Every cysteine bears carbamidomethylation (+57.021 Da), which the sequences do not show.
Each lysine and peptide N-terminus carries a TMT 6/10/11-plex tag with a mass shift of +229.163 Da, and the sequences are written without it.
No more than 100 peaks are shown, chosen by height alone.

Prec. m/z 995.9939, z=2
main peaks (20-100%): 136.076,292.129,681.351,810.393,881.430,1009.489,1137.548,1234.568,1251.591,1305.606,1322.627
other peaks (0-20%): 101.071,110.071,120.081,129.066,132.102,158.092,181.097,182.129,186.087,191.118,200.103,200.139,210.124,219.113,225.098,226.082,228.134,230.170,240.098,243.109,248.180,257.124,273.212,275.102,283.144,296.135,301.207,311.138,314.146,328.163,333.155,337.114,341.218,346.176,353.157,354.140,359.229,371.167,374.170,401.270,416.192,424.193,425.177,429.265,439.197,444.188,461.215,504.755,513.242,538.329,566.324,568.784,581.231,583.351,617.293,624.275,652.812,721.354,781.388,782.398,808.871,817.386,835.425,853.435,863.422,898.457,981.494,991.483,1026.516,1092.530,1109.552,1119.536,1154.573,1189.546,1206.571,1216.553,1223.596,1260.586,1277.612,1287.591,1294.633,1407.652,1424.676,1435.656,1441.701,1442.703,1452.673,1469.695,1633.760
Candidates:
1. AQHDEAQQNAFYQVL (99%)
PTMs: only the fixed ones
Chemical formula: C85[13C]4H132N23[15N]O28
Calculated monoisotopic mass: 1989.9747 Da
Mass error: -0.8 ppm
Backbone bonds with an ion: 13 of 14
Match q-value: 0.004
Precursor neutral mass: 1989.973 Da
Peptide ends: one end was not made by the enzyme
Residues whose order the peaks leave open: Q13-V14
Peak assignments: y1 +L = 132.102, y3 +QV = 359.229, b1 +A = 301.207, b2 +Q = 429.265, b3 +H = 566.324, b4 +D = 681.351, b5 +E = 810.393, b6 +A = 881.430, b7 +Q = 1009.489, b8 +Q = 1137.548, b9 +N = 1251.591, b10 +A = 1322.627, b11 +F = 1469.695, y3-18 = 341.218, y12-18 = 1407.652, b6-18 = 863.422, b7-18 = 991.483, b8-18 = 1119.536, b9-17 = 1234.568, b9-18^2+ = 617.293, b10-17 = 1305.606, b10-18^2+ = 652.812, b11-17 = 1452.673, a1 = 273.212, a2 = 401.270, a3 = 538.329, a5 = 782.398, a6 = 853.435, a7 = 981.494, a8 = 1109.552, a9 = 1223.596, a10 = 1294.633, a11 = 1441.701, int NA-28 = 158.092, int NA = 186.087, int AF-28 = 191.118, int AQ = 200.103, int QV-28 = 200.139, int AF = 219.113, int QV = 228.134, int QN = 243.109, int QQ = 257.124, int FY-28 = 283.144, int YQ = 292.129, int FY = 311.138, int QNA = 314.146, int AQQ = 328.163, int NAF = 333.155, int QQN = 371.167, int FYQ = 439.197, int QNAF = 461.215, imm. Q = 101.071, imm. H = 110.071, imm. F = 120.081, imm. Y = 136.076, tag ion = 230.170

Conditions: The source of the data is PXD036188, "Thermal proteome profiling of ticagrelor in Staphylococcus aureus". The biological material was derived from Staphylococcus aureus. Experimental condition: tmt mix: ticagrelor doses and temperatures (2D thermal proteome profiling). The proteins underwent trypsin digestion. Measured on Q Exactive.